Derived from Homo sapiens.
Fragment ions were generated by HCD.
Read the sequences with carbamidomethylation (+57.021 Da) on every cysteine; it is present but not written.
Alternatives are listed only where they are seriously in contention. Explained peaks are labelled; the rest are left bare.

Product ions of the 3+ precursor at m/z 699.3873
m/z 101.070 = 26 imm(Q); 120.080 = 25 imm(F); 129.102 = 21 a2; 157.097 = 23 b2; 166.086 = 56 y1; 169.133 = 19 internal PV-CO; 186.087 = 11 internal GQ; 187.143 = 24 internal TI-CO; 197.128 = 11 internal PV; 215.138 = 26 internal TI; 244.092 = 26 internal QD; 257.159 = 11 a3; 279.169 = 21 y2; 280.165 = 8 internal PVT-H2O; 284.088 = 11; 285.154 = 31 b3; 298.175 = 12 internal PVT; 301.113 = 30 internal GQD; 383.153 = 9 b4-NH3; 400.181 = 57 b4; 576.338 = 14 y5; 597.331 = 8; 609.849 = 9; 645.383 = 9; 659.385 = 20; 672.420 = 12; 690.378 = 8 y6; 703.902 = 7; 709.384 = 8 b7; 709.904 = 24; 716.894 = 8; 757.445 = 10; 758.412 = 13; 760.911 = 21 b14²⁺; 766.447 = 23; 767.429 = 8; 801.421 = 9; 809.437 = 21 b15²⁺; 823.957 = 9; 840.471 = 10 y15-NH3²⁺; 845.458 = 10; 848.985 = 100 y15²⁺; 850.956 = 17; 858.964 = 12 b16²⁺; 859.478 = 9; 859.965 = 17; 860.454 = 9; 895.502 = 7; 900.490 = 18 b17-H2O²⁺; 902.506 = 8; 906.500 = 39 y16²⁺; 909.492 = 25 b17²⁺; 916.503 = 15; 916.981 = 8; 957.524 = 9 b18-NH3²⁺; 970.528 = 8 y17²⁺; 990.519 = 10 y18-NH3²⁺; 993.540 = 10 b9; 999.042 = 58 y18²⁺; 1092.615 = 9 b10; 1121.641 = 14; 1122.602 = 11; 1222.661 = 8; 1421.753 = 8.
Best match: VGQDPVLRQVEGKNPVTIF (confidence 99%)
Modifications: none
Chemical formula: C94H154N26O28
Calculated mass: 2095.1426 Da
Precursor mass error: -1.2 ppm
Cleavages seen: 13 of 18
Residues the ladder does not order: P5-L7, R8-Q9, E11-K13